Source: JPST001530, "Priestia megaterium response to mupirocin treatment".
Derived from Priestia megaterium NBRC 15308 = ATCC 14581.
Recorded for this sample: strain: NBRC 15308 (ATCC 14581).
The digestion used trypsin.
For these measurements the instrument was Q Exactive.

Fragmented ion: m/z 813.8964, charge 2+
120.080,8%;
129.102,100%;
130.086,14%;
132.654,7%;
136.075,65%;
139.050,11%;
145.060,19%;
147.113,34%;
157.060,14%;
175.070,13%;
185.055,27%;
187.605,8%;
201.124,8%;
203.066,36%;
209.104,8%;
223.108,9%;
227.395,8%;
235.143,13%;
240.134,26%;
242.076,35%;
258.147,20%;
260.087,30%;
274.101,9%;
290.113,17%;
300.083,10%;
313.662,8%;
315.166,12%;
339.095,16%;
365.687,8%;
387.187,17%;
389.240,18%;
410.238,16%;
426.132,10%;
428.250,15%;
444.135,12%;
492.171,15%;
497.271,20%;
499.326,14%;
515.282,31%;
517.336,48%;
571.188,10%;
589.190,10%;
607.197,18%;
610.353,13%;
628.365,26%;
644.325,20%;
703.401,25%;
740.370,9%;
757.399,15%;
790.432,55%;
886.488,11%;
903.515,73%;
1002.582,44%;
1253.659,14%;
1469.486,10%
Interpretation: DSDGSYVLSGEKIEK [high, 99%]
Molecular formula: C69H111N17O28
Theoretical neutral mass: 1625.7784 Da
Matched intensity: 69%
Source protein: GTPase Obg (cgtA, A0A0B6AUJ4)
Organism: Priestia megaterium
Precursor neutral mass: 1625.778 Da
Peak assignments: 129.102 [y1-H2O]; 130.086 [y1-NH3]; 136.075 [immonium Y]; 145.060 [int. GS]; 147.113 [y1]; 175.070 [a2]; 185.055 [b2-H2O]; 201.124 [int. LS]; 203.066 [b2]; 242.076 [int. SDG-H2O]; 258.147 [y2-H2O]; 260.087 [int. SDG]; 274.101 [int. SGE]; 300.083 [b3-H2O]; 315.166 [int. GEK]; 387.187 [int. LSGE]; 389.240 [y3]; 428.250 [int. GEKI]; 444.135 [b5-H2O]; 499.326 [y4-H2O]; 517.336 [y4]; 607.197 [b6-H2O]; 628.365 [y5-H2O]; 703.401 [y6]; 790.432 [y7]; 886.488 [y8-NH3]; 903.515 [y8]; 1002.582 [y9]